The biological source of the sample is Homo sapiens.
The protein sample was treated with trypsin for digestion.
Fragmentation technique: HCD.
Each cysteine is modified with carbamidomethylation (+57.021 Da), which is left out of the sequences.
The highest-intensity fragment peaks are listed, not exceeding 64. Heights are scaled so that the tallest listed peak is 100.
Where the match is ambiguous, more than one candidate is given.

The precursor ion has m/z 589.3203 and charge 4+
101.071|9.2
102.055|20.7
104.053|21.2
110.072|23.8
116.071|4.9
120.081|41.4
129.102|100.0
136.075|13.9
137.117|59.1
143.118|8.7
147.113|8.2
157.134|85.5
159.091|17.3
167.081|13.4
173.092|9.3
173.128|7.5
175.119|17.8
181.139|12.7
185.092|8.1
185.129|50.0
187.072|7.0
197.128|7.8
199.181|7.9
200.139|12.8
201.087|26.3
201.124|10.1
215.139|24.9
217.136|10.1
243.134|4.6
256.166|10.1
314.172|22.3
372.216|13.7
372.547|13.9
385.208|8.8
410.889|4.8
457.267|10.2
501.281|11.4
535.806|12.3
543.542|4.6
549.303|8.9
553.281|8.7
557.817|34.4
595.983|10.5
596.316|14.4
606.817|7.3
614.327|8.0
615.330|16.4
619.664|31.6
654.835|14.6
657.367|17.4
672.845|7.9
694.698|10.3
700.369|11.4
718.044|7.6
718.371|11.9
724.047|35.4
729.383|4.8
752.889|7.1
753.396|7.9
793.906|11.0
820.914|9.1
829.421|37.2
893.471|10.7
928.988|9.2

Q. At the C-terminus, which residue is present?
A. Residue: arginine (R).

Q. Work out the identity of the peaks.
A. 175.12 = y1 | 557.82 = y9++ | 372.22 = y9+++ | 615.33 = y10++ | 672.85 = y11++ | 729.38 = y12++ | 793.91 = y13++ | 829.42 = y14++ | 553.28 = y14+++ | 893.47 = y15++ | 595.98 = y15+++ | 928.99 = y16++ | 619.66 = y16+++ | 657.37 = y17+++ | 700.37 = y18+++ | 724.05 = y19+++ | 185.13 = b2 | 256.17 = b3 | 385.21 = b4 | 549.30 = y9-NH3++ | 606.82 = y10-NH3++ | 820.91 = y14-NH3++ | 157.13 = a2 | 173.09 = internal AE-CO | 200.14 = internal AK | 201.09 = internal AE | 215.14 = internal EI-CO | 243.13 = internal EI | 314.17 = internal LAE | 101.07 = imm(Q) | 102.06 = imm(E) | 104.05 = imm(M) | 372.55 = y9+++ M+1 | 596.32 = y15+++ M+1

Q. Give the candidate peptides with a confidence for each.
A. {"ALAEIAKAELDDTPMRGRQLR": "very high"}

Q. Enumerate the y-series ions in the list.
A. y1, y9, y10, y11, y12, y13, y14, y15, y16, y17, y18 and y19.

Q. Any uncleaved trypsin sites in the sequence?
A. Yes, 3; the enzyme did not cut after K7, R16 and R18.